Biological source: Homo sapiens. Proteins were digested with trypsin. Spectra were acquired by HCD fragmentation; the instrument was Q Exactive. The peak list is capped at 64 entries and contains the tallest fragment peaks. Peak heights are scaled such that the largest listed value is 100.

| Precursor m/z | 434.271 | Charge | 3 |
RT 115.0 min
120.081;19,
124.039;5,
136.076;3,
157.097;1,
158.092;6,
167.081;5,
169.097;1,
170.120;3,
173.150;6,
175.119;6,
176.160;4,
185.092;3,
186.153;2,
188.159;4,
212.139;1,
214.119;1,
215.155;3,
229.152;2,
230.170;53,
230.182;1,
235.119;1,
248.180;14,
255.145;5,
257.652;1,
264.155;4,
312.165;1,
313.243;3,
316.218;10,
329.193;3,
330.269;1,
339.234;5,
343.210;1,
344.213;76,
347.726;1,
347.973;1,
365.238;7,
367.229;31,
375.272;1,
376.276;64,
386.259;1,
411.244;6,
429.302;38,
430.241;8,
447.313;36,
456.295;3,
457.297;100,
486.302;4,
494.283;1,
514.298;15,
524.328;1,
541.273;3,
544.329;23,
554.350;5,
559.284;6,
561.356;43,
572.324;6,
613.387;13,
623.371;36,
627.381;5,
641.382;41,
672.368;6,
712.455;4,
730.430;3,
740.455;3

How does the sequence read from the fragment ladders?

The precursor has m/z 434.271 and charge 3+, which gives a neutral mass of 1299.791 Da.

y fragments, read from the C-terminus, starting with one water and one proton (19.018):
y1 376.276: +357.258 = K(+229.16)
y2 447.313: +71.037 = A
y3 561.356: +114.043 = N
Delta mass, final y ion to intact peptide (MH+): 739.44 = a gap, not read here

b-ion ladder, read starting at the N-terminus, from a single proton (1.007):
b1 344.213: +343.206 = N with the terminal +229.16
b2 457.297: +113.084 = L/I
b3 554.350: +97.053 = P
b4 641.382: +87.032 = S
b5 740.455: +99.073 = V
MH+ less water exceeds the last b ion by 542.33, corresponding to a gap, not read here

Record: peptide [+229.1629]-NIPSVNAK[+229.1629], matched; mass 1299.792 Da, calculated. The steps do not tell L from I, so the letters chosen there are not shown by the ladders.

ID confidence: very high
Peaks accounted for:
mz,ion
157.097,internal-PS-CO
167.081,internal-PS-H2O
185.092,internal-PS
214.119,internal-VN
230.170,whole tag
316.218,a1
344.213,b1
376.276,y1
429.302,a2
447.313,y2
457.297,b2
544.329,y3-NH3
554.350,b3
561.356,y3
613.387,a4
623.371,b4-H2O
641.382,b4
712.455,a5
730.430,y5-NH3
740.455,b5